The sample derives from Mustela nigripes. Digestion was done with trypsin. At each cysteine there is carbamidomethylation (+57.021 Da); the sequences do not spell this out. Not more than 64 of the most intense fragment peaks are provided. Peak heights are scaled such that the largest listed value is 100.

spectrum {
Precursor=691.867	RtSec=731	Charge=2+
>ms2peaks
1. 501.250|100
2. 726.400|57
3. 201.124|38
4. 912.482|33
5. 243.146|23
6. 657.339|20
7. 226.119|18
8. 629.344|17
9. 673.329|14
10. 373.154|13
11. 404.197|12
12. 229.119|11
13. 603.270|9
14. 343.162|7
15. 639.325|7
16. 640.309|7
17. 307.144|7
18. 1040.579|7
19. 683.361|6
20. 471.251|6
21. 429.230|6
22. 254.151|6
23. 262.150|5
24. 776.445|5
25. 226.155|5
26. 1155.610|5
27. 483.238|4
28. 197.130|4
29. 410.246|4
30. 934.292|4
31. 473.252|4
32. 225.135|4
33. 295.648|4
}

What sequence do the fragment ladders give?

The 2+ precursor ion, m/z 691.867, has neutral mass 1381.719 Da.

y series read C-terminus first; origin at water plus a proton (19.018):
y2 307.144: +288.126 = a gap that could be C(+57.02) + K
y3 404.197: +97.053 = P
y4 501.250: +97.053 = P
y5 629.344: +128.094 = K
y6 726.400: +97.056 = P
y7 912.482: +186.082 = W
y8 1040.579: +128.097 = K
From the last y ion to the whole peptide (MH+): 342.15 = unidentified residues

From the N-terminus, the b series, with one proton (1.007) as its origin:
b2 229.119: +228.112 = a gap that could be D + L/I, or E + V, or M + P
b3 343.162: +114.043 = N
b4 471.251: +128.089 = K
b5 657.339: +186.088 = W

That gives [228.112]NKWPKPP[288.126]; these steps do not settle the rest.

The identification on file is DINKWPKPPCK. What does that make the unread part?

- DI: calculated 228.111, observed 228.112
- C[+57.0215]K: calculated 288.126, observed 288.126
Total: 1381.718 Da calculated, 1381.719 Da from the precursor.

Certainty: 0.99
Fragment assignments: 201.124 (a2), 226.155 (int(PK)), 229.119 (b2), 243.146 (int(NK)), 307.144 (y2), 343.162 (b3), 404.197 (y3), 471.251 (b4), 483.238 (y4-H2O), 501.250 (y4), 629.344 (y5), 639.325 (b5-H2O), 640.309 (b5-NH3), 657.339 (b5), 683.361 (parent-NH3 2+), 726.400 (y6), 912.482 (y7), 1040.579 (y8)